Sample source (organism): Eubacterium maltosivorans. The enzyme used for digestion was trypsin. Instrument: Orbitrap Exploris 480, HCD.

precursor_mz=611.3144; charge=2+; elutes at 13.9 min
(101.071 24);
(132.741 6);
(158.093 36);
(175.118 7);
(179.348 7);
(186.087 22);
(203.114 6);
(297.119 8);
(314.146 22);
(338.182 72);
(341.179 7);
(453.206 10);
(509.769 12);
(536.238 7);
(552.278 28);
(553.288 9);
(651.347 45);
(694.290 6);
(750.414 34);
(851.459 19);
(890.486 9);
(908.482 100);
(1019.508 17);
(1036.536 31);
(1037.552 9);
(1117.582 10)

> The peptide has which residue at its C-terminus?
R (arginine).

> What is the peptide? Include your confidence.
NAQGTVVVDYR - very strong

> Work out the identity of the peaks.
y1 +R at 175.118; y2 +Y at 338.182; y3 +D at 453.206; y4 +V at 552.278; y5 +V at 651.347; y6 +V at 750.414; y7 +T at 851.459; y8 +G at 908.482; y9 +Q at 1036.536; b2 +NA at 186.087; b3 +Q at 314.146; y8-H2O at 890.486; y9-NH3 at 1019.508; y9-H2O^2 at 509.769; b3-NH3 at 297.119; a2 at 158.093; immonium Q at 101.071

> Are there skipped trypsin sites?
None present.

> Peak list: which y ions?
y1, y2, y3, y4, y5, y6, y7, y8 and y9.

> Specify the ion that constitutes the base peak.
The peak at m/z 908.482 is the ion y8, which here means the last 8 residues (GTVVVDYR), charge 1+.